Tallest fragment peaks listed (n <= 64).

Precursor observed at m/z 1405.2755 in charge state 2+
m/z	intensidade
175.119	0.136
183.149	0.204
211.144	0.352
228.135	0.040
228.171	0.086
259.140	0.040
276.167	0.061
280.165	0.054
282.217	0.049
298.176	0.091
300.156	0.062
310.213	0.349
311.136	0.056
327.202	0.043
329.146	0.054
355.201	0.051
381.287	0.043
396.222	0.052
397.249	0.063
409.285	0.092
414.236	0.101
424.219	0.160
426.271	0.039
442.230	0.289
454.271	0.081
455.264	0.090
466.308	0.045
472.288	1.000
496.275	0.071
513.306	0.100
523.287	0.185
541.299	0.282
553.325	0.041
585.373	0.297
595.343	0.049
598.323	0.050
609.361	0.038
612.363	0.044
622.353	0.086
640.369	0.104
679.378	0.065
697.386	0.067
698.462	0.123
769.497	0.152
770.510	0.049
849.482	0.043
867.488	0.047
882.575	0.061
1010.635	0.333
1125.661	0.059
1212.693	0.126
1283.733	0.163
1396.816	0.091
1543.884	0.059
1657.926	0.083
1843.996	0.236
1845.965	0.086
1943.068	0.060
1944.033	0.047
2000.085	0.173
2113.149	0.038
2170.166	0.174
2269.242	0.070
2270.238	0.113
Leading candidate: SGSPLVVGLGVGENFLASDQLALLPVTR
Chance of being right: 99%
Modified residues: none; Formula: C126H209N33O39; Theoretical neutral mass: 2808.5385 Da; Protein match: Glutamine--fructose-6-phosphate aminotransferase [isomerizing] (glmS, B4F0F0); Measured neutral mass: 2808.536 Da; Residues the ladder does not order: S1-P4, G12-E13, P25-V26
Peak annotations: 472.288 [y4] | 211.144 [int(PL)] | 310.213 [int(PLV)] | 1010.635 [y9] | 585.373 [y5] | 442.230 [b5] | 541.299 [b6] | 1843.996 [y17] | 183.149 [int(PL-CO)] | 523.287 [b6-H2O] | 2170.166 [y21] | 2000.085 [y19] | 1283.733 [y12] | 424.219 [b5-H2O] | 769.497 [y7] | 175.119 [y1] | 1212.693 [y11] | 698.462 [y6] | 2270.238 [y22 iso1] | 640.369 [b7] | 414.236 [a5] | 513.306 [a6] | 1396.816 [y13] | 298.176 [int(SPL)] | 455.264 [y4-NH3] | 622.353 [b7-H2O] | 1657.926 [y15] | 2269.242 [y22] | 697.386 [b8] | 679.378 [b8-H2O] | 882.575 [y8] | 276.167 [y2] | 1943.068 [y18] | 1543.884 [y14] | 1125.661 [y10] | 311.136 [b4-H2O] | 280.165 [int(SPL-H2O)] | 329.146 [b4] | 355.201 [int(GSPL)] | 867.488 [b10] | 849.482 [b10-H2O] | 327.202 [int(VGLG)] | 228.135 [int(GLG)] | 259.140 [y2-NH3] | 426.271 [int(QLAL)] | 2113.149 [y20]

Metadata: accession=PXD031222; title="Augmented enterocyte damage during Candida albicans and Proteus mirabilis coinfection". The study covers Candida albicans and Proteus mirabilis HI4320. Sample details: strain: HI4320; medium: KBM cell culture medium; treatment: none (unconditioned medium); time: 5 h. Proteins were cut into peptides with trypsin. What were the spectra measured on? Q Exactive HF.